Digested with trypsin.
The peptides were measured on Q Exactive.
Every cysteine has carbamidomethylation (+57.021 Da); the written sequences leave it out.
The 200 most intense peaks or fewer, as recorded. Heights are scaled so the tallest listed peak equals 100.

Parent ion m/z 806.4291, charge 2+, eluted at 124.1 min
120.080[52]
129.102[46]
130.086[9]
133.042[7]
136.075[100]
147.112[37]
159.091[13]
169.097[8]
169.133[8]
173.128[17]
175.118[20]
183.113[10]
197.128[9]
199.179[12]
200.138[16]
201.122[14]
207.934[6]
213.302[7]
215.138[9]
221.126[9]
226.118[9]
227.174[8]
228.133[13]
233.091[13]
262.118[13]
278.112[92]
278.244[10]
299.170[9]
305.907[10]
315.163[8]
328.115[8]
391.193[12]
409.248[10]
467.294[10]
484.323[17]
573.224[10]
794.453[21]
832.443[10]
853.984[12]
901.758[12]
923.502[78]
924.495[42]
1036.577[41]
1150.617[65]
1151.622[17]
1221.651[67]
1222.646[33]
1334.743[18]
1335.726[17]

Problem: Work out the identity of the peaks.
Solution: 175.118 is y1+, 484.323 is y4+, 794.453 is y6+, 923.502 is y7+, 1036.577 is y8+, 1150.617 is y9+, 1221.651 is y10+, 1334.743 is y11+, 278.112 is b2+, 391.193 is b3+, 467.294 is y4-NH3+, 169.133 is PV-CO internal, 197.128 is PV internal, 200.138 is NL-CO internal, 228.133 is NL internal, 299.170 is NLA internal, 120.080 is imm. F, 136.075 is imm. Y, 1151.622 is y9+ M+1, 1222.646 is y10+ M+1

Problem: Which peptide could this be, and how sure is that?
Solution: YNLANIEYFPVLR 99%

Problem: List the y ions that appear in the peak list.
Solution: y1, y4, y6, y7, y8, y9, y10 and y11.

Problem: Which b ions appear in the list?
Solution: b2 and b3.